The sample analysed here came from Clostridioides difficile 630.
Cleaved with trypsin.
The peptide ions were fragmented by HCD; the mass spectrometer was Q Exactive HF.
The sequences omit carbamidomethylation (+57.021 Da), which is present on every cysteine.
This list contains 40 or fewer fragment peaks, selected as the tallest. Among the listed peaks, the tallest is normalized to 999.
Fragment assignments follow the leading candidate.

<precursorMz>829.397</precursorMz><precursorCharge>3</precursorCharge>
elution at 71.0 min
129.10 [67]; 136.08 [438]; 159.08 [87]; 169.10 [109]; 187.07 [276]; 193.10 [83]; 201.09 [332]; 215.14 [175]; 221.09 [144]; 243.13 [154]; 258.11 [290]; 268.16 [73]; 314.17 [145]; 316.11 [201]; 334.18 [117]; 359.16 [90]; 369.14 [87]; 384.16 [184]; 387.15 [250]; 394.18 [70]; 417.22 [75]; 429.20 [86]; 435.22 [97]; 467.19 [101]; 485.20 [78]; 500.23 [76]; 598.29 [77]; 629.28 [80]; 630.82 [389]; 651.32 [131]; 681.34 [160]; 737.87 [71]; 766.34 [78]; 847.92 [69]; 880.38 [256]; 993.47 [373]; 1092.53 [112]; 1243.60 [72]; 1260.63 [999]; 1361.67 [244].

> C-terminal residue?
K, lysine.

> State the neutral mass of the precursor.
2485.169 Da, the result of (m/z minus 1.00728) times 3.

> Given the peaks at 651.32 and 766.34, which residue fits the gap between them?
Measured gap 115.02 versus residue mass 115.03: a match to aspartate (D).

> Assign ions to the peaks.
y1-18 129.10, imm. Y 136.08, a2 159.08, internal-PA 169.10, b2 187.07, internal-YG-28 193.10, internal-AE 201.09, internal-LT 215.14, internal-YG 221.09, internal-EL 243.13, b3 258.11, internal-PAV 268.16, internal-AEL 314.17, internal-DAE 316.11, internal-GYL 334.18, a4 359.16, b4-18 369.14, internal-YGY 384.16, b4 387.15, y3 394.18, internal-DAEL 429.20, internal-GYLT 435.22, b5 500.23, b6 629.28, y11^2+ 630.82, y5 651.32, y12^2+ 681.34, y6 766.34, y15^2+ 847.92, y7 880.38, y8 993.47, y9 1092.53, y11-17 1243.60, y11 1260.63, y12 1361.67

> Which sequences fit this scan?
ADAELEYGYLTPAVINDKECSK
Confidence in the match: high, 99%

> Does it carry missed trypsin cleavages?
Missed cleavages: 1; C-terminal to K18.

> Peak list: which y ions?
y3, y5, y6, y7, y8, y9, y11, y12 and y15.

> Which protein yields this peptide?
Peptidase, M20D family (CD630_10860, Q18AU1), residues 283 to 304.